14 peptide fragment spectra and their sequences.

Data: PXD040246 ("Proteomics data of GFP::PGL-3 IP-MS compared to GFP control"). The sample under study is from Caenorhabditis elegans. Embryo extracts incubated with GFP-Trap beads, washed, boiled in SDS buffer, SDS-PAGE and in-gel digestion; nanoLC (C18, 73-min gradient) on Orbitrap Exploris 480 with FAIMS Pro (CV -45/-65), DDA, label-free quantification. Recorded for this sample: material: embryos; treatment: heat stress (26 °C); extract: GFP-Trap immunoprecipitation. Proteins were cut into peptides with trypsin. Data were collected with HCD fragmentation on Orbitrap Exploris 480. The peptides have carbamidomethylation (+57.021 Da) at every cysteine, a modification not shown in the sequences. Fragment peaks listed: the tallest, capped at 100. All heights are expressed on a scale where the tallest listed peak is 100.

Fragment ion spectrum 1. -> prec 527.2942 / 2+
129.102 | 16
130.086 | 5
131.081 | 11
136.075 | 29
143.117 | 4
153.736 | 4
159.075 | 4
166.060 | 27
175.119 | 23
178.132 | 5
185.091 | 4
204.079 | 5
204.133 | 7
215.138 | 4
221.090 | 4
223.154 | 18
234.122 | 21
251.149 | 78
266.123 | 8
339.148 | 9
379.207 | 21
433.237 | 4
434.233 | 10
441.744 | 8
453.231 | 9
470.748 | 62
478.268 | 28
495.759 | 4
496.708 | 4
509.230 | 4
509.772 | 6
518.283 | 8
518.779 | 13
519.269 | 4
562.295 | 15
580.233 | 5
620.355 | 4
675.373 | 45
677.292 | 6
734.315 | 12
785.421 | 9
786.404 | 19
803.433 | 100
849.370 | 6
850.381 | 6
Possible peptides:
  LHQLQSATR - firm
Modifications: none
Monoisotopic mass: 1052.5727 Da
From protein: CCR4-NOT transcription complex subunit let-711 (let-711, Q20937)
Location: 2023-2031
Stretches of unproven order: S6-T8
Fragment assignments: {"y1": 175.119, "y4": 434.233, "y5": 562.295, "y6": 675.373, "y7": 803.433, "y8++": 470.748, "b2": 251.149, "b3": 379.207, "b5": 620.355, "y7-H2O": 785.421, "y7-NH3": 786.404, "a2": 223.154, "precursor-H2O++": 518.283, "precursor-NH3++": 518.779, "internal SA-CO": 131.081, "internal SA": 159.075, "internal HQ": 266.123}

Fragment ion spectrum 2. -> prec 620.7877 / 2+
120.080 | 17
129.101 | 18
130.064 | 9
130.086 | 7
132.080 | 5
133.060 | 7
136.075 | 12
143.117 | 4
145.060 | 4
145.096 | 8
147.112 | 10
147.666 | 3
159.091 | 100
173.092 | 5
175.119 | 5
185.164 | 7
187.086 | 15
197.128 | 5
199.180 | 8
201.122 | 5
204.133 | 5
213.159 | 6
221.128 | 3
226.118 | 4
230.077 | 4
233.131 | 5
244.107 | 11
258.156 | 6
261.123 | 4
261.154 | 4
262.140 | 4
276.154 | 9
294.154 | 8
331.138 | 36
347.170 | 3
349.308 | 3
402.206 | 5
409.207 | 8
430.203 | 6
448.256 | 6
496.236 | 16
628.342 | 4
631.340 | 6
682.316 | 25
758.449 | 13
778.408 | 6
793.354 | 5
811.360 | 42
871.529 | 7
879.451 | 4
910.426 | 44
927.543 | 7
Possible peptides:
  SGWVEWGYEK - firm
Modifications: none
Monoisotopic mass: 1239.5560 Da
From protein: Protein NDRG3 (ndrr-1, Q9U283)
Location: 163-172
Stretches of unproven order: S1-G2, G7-Y8
Fragment assignments: {"y1": 147.112, "y2": 276.154, "y4": 496.236, "y5": 682.316, "y6": 811.360, "y7": 910.426, "b2": 145.060, "b3": 331.138, "b4": 430.203, "y1-H2O": 129.101, "y1-NH3": 130.086, "y6-H2O": 793.354, "internal GW": 244.107, "Y immonium": 136.075, "W immonium": 159.091}

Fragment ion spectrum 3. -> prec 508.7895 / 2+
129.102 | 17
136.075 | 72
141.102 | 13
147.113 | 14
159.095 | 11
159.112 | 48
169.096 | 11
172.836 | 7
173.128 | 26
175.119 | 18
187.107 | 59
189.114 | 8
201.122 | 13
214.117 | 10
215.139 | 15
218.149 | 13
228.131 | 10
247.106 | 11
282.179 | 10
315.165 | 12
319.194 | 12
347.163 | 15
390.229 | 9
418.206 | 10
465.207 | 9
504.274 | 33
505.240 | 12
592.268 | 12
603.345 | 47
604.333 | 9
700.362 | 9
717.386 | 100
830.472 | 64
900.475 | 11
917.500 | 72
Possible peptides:
  VSLNVNATAK - firm
Modifications: none
Monoisotopic mass: 1015.5662 Da
From protein: Centromere/kinetochore protein zw10 homolog (czw-1, Q19642)
Location: 35-44
Stretches of unproven order: none
Fragment assignments: {"y1": 147.113, "y2": 218.149, "y3": 319.194, "y4": 390.229, "y5": 504.274, "y6": 603.345, "y7": 717.386, "y8": 830.472, "y9": 917.500, "b2": 187.107, "y1-H2O": 129.102, "y2-NH3": 201.122, "y7-NH3": 700.362, "y9-NH3": 900.475, "b2-H2O": 169.096, "b3-H2O": 282.179, "a2": 159.112, "internal NV": 214.117, "internal SLN": 315.165}

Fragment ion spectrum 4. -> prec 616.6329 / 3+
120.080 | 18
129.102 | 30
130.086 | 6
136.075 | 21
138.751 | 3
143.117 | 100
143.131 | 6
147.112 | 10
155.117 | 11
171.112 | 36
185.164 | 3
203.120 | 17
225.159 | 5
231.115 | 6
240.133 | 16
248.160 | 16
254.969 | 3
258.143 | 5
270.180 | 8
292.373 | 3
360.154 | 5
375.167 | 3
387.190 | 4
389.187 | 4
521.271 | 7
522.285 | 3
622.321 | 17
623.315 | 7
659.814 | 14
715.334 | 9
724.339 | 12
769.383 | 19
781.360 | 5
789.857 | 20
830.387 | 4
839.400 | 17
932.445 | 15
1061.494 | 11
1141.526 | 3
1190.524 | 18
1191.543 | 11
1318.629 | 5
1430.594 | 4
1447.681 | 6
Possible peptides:
  GIVMEKEEYFTCITK - firm
Modifications: only the fixed ones
Monoisotopic mass: 1846.8845 Da
From protein: DnaJ homolog subfamily C member 2 (dnj-11, Q94216)
Location: 137-151
Stretches of unproven order: G1-I2, C12-I13
Fragment assignments: {"y1": 147.112, "y2": 248.160, "y4": 521.271, "y5": 622.321, "y6": 769.383, "y7": 932.445, "y8": 1061.494, "y9": 1190.524, "y10": 1318.629, "y10++": 659.814, "y11": 1447.681, "y11++": 724.339, "y12++": 789.857, "y13++": 839.400, "b2": 171.112, "b3": 270.180, "y1-H2O": 129.102, "y1-NH3": 130.086, "y11-H2O++": 715.334, "y13-H2O++": 830.387, "a2": 143.117, "internal VM-CO": 203.120, "internal VM": 231.115, "internal EK-H2O": 240.133, "internal EK": 258.143, "internal VME": 360.154, "internal TCI": 375.167, "F immonium": 120.080, "Y immonium": 136.075}

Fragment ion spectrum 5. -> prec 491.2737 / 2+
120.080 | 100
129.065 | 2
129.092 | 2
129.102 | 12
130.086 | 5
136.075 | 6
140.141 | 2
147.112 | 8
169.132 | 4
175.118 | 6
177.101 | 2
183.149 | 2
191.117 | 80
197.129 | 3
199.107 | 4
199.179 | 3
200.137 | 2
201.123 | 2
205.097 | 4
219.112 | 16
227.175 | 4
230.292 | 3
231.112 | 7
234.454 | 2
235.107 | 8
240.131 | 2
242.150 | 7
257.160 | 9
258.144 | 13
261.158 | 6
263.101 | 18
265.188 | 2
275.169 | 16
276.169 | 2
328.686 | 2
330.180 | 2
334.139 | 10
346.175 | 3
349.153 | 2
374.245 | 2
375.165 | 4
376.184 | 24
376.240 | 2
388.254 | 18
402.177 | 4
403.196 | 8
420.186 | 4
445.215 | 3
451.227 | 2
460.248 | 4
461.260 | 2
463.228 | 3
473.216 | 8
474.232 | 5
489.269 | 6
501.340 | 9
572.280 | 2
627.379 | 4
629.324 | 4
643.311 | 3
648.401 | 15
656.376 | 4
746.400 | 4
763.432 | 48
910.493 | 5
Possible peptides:
  AFDFLLQK - firm
Modifications: none
Monoisotopic mass: 980.5331 Da
From protein: FANCD2 (fcd-2, Q9U2H4)
Location: 177-184
Stretches of unproven order: none
Fragment assignments: {"y1": 147.112, "y2": 275.169, "y3": 388.254, "y4": 501.340, "y5": 648.401, "y6": 763.432, "y7": 910.493, "b2": 219.112, "b3": 334.139, "y1-H2O": 129.102, "y1-NH3": 130.086, "y2-H2O": 257.160, "y2-NH3": 258.144, "y6-NH3": 746.400, "a2": 191.117, "internal LL-CO": 199.179, "internal LL": 227.175, "internal FD-CO": 235.107, "internal LQ": 242.150, "internal FL": 261.158, "internal FD": 263.101, "internal FLL": 374.245, "internal DFL": 376.184, "internal DFLL": 489.269, "F immonium": 120.080}

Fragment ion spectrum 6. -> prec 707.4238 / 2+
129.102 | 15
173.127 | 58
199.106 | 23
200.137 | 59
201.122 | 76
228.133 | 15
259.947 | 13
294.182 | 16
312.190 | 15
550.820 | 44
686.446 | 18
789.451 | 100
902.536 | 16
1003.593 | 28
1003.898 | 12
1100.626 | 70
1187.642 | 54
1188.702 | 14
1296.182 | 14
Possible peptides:
  SILPTIPTSLMLK - good
Modifications: none
Monoisotopic mass: 1412.8313 Da
From protein: Serine/threonine-protein phosphatase 2A regulatory subunit rsa-1 (rsa-1, O02217)
Location: 11-23
Stretches of unproven order: S1-I2, P7-K13
Fragment assignments: {"y7": 789.451, "y8": 902.536, "y9": 1003.593, "y10": 1100.626, "y10++": 550.820, "b2": 201.122, "y1-H2O": 129.102, "a2": 173.127, "internal PT": 199.106, "internal LPT-H2O": 294.182, "internal LPT": 312.190}

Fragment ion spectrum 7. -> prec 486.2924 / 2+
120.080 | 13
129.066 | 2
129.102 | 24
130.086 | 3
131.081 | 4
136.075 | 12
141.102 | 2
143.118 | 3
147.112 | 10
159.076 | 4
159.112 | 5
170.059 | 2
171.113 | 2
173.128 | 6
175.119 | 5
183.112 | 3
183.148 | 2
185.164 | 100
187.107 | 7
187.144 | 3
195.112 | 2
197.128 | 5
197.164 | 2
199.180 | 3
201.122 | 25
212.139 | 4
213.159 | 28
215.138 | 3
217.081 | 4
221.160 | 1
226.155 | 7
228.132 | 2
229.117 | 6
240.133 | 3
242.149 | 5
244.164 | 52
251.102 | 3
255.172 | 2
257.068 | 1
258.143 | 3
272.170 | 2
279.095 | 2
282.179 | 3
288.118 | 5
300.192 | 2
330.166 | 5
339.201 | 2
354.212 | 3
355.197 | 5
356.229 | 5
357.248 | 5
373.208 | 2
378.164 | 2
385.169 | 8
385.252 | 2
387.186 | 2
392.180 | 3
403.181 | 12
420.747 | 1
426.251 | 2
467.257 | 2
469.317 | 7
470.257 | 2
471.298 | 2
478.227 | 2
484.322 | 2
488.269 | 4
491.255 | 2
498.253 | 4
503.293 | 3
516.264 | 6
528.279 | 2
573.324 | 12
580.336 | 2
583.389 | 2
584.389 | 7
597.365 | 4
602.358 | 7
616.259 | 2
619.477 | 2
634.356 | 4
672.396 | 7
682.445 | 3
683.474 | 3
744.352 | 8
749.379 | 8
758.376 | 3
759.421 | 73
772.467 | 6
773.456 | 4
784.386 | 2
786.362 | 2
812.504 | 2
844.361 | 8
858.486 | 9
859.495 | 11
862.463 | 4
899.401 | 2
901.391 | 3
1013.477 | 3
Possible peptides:
  LVSVSELPK - firm
Modifications: none
Monoisotopic mass: 970.5699 Da
From protein: U5 small nuclear ribonucleoprotein 200 kDa helicase (snrp-200, Q9U2G0)
Location: 455-463
Stretches of unproven order: S5-E6
Fragment assignments: {"y1": 147.112, "y2": 244.164, "y3": 357.248, "y5": 573.324, "y6": 672.396, "y7": 759.421, "y8": 858.486, "b2": 213.159, "b3": 300.192, "y1-H2O": 129.102, "y1-NH3": 130.086, "y2-H2O": 226.155, "y8-H2O++": 420.747, "b3-H2O": 282.179, "a2": 185.164, "internal VS-CO": 159.112, "internal VS": 187.107, "internal SE": 217.081, "internal SEL": 330.166, "internal VSVS": 373.208, "internal SVSE": 403.181}

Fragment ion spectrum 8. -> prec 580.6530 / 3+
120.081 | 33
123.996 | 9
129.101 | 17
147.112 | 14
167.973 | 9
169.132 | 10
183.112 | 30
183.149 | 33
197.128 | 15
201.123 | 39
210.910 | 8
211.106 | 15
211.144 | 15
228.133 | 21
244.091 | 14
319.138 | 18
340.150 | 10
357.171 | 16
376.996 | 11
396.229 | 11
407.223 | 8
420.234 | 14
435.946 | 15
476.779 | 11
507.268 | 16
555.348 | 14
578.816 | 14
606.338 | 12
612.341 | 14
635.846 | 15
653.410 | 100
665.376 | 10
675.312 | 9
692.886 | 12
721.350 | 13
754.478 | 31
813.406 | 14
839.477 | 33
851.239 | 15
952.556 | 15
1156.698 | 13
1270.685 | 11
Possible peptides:
  LNELNGFLGGIHQISK - firm
Modifications: none
Monoisotopic mass: 1738.9366 Da
From protein: RING-type domain-containing protein (CELE_T05A12.4, H2L0J8)
Location: 823-838
Stretches of unproven order: L1-N2, G6-F7, G9-I11, H12-S15
Fragment assignments: {"y1": 147.112, "y5": 612.341, "y8": 839.477, "y8++": 420.234, "y9": 952.556, "y9++": 476.779, "y11++": 578.816, "y12": 1270.685, "y12++": 635.846, "b2": 228.133, "b3": 357.171, "y1-H2O": 129.101, "b2-NH3": 211.106, "b3-NH3": 340.150, "internal NGF": 319.138, "F immonium": 120.081}

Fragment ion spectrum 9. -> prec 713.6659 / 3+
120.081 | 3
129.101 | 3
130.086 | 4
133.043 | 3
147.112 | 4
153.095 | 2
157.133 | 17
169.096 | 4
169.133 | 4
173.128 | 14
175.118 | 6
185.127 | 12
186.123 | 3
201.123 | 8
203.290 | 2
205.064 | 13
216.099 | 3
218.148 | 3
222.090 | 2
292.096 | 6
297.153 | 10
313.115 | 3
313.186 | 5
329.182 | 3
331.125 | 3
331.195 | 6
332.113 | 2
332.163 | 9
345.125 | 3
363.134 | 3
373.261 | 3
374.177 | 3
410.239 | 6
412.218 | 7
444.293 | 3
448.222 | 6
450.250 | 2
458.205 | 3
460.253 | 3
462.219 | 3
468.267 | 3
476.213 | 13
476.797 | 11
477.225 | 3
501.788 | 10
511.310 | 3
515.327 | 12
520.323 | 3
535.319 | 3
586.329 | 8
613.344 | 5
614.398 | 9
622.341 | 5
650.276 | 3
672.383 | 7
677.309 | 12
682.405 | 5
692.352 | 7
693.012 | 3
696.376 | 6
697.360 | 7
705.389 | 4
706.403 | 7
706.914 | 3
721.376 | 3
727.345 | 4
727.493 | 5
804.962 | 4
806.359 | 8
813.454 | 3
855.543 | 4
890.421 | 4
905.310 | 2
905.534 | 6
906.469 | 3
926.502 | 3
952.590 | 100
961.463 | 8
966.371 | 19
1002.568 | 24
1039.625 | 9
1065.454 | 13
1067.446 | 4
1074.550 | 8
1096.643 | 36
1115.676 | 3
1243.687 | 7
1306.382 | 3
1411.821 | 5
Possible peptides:
  ALQFVCGNALVCESQEDAK - firm
Modifications: only the fixed ones
Monoisotopic mass: 2137.9772 Da
From protein: Structural maintenance of chromosomes protein 1 (him-1, O01789)
Location: 621-639
Stretches of unproven order: A1-L2, V5-N8, S14-Q15, E16-D17
Fragment assignments: {"y1": 147.112, "y2": 218.148, "y4": 462.219, "y6": 677.309, "y7": 806.359, "y8": 966.371, "y9": 1065.454, "b2": 185.127, "b3": 313.186, "b4": 460.253, "b8": 890.421, "b9": 961.463, "b10": 1074.550, "y1-H2O": 129.101, "y1-NH3": 130.086, "y2-NH3": 201.123, "a2": 157.133, "F immonium": 120.081, "C(cam) immonium": 133.043}

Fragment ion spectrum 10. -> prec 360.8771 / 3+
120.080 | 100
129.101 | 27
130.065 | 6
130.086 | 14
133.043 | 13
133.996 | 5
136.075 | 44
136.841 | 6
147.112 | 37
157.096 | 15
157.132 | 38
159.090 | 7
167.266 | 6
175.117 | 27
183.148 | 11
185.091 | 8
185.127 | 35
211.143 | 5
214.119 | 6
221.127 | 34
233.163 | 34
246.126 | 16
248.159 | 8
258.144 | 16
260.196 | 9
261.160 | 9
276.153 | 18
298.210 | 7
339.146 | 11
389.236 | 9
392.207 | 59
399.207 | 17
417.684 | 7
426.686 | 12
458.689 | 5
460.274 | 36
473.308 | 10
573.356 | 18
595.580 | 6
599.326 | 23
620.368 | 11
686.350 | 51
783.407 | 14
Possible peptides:
  LALPSSISHR - firm
Modifications: none
Monoisotopic mass: 1079.6087 Da
From protein: Putative ATP-dependent RNA helicase ZK686.2 (ZK686.2, P34668)
Location: 365-374
Stretches of unproven order: L1-A2, S6-I7, S8-H9
Fragment assignments: {"y1": 175.117, "y3": 399.207, "y5": 599.326, "y6": 686.350, "y7": 783.407, "y7++": 392.207, "b2": 185.127, "b3": 298.210, "a2": 157.132}

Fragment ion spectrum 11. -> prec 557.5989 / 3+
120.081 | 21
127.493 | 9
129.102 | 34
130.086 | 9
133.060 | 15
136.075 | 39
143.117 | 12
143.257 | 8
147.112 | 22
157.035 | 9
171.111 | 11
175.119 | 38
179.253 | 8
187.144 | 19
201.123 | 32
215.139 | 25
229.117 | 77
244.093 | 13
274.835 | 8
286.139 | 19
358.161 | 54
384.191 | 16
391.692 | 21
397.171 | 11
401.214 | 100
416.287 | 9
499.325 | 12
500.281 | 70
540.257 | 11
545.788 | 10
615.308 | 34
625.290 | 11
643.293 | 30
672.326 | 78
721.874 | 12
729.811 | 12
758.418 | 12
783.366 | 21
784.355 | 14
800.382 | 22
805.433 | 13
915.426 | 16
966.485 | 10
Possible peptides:
  VEEIGDLDQGDVPER - firm
Modifications: none
Monoisotopic mass: 1669.7795 Da
From protein: Eukaryotic translation initiation factor 3 subunit A (egl-45, P34339)
Location: 113-127
Stretches of unproven order: V1-E2, I4-D6, P13-E14
Fragment assignments: {"y1": 175.119, "y3": 401.214, "y4": 500.281, "y5": 615.308, "y6": 672.326, "y7": 800.382, "y8": 915.426, "b2": 229.117, "b3": 358.161, "b6": 643.293, "y3-NH3": 384.191, "y7-NH3": 783.366, "y7-H2O++": 391.692, "b6-H2O": 625.290, "a2": 201.123, "internal IG-CO": 143.117, "internal IG": 171.111, "internal DQ": 244.093, "internal IGD": 286.139}

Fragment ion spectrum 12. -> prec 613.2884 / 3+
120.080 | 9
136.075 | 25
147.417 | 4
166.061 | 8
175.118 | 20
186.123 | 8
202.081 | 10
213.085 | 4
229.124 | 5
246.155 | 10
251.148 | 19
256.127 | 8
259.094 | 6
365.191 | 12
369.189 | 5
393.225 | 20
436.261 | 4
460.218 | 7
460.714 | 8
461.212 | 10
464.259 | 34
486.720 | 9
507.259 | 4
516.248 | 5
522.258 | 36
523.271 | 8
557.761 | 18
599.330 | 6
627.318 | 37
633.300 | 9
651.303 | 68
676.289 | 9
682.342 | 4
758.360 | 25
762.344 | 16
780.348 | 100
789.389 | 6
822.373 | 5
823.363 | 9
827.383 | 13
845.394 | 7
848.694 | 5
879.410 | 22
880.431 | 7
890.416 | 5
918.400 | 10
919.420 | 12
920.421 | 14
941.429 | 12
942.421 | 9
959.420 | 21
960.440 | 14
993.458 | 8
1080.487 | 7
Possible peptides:
  IHNVYMSNVEEEFAR - firm
Modifications: none
Monoisotopic mass: 1836.8465 Da
From protein: CCR4-NOT transcription complex subunit 7 (ccf-1, Q17345)
Location: 23-37
Stretches of unproven order: I1-H2
Fragment assignments: {"y1": 175.118, "y2": 246.155, "y3": 393.225, "y4": 522.258, "y5": 651.303, "y6": 780.348, "y7": 879.410, "y8": 993.458, "y9": 1080.487, "b2": 251.148, "b3": 365.191, "b4": 464.259, "b5": 627.318, "b6": 758.360, "b7": 845.394, "b8": 959.420, "y2-NH3": 229.124, "y5-H2O": 633.300, "y6-H2O": 762.344, "b7-H2O": 827.383, "b8-H2O": 941.429, "b8-NH3": 942.421, "b14-H2O++": 823.363, "a4": 436.261, "a5": 599.330, "precursor++": 919.420, "internal SN": 202.081, "F immonium": 120.080, "Y immonium": 136.075}

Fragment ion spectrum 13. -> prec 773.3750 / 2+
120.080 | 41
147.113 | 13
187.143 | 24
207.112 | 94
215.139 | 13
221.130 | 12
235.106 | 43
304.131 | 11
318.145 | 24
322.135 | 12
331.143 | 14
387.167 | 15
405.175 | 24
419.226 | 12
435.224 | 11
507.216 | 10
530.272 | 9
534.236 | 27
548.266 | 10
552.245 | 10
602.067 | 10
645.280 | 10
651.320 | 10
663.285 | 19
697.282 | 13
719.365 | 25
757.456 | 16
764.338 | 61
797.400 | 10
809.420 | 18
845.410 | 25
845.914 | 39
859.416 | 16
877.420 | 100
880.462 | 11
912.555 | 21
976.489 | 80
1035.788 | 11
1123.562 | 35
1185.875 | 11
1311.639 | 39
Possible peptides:
  SFSTFVLTDENGTK - firm
Modifications: none
Monoisotopic mass: 1544.7359 Da
From protein: DENN domain type RAB GEF (denn-4, U4PBM1)
Location: 264-277
Stretches of unproven order: S1-F2, N11-T13
Fragment assignments: {"y1": 147.113, "y4": 419.226, "y5": 548.266, "y6": 663.285, "y7": 764.338, "y8": 877.420, "y9": 976.489, "y10": 1123.562, "y12": 1311.639, "b2": 235.106, "b3": 322.135, "y6-H2O": 645.280, "y8-H2O": 859.416, "b3-H2O": 304.131, "b4-H2O": 405.175, "b5-H2O": 552.245, "b6-H2O": 651.320, "a2": 207.112, "internal LT-CO": 187.143, "internal LT": 215.139, "internal STFV": 435.224, "F immonium": 120.080}

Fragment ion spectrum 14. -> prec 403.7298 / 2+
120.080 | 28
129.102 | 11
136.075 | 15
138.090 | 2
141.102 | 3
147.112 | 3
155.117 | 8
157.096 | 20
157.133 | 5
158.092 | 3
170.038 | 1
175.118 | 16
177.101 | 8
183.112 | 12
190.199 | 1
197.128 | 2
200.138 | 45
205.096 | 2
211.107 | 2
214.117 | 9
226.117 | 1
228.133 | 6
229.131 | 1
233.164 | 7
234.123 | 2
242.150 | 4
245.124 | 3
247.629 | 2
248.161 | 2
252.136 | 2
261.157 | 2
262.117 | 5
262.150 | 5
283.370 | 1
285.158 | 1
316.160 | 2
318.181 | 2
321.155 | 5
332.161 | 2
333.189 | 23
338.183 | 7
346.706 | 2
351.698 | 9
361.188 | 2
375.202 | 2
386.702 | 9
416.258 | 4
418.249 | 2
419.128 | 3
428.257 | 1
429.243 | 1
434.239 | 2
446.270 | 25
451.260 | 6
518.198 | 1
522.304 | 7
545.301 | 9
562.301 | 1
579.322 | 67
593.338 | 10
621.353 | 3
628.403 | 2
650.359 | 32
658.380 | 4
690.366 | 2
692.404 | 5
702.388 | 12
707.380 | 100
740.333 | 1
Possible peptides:
  VGGFLASR - firm
Modifications: none
Monoisotopic mass: 805.4446 Da
From protein: Eukaryotic translation initiation factor 3 30 kDa subunit (eif-3.j, Q9XWP7)
Location: 113-120
Stretches of unproven order: none
Fragment assignments: {"y1": 175.118, "y2": 262.150, "y3": 333.189, "y4": 446.270, "y5": 593.338, "y6": 650.359, "y7": 707.380, "b2": 157.096, "b3": 214.117, "b4": 361.188, "b6": 545.301, "y1-NH3": 158.092, "y2-NH3": 245.124, "y3-NH3": 316.160, "y4-H2O": 428.257, "y4-NH3": 429.243, "a2": 129.102, "internal GF-CO": 177.101, "internal GF": 205.096, "internal FL-CO": 233.164, "internal FL": 261.157, "internal GGF": 262.117, "internal GFL": 318.181, "internal GGFL": 375.202, "F immonium": 120.080}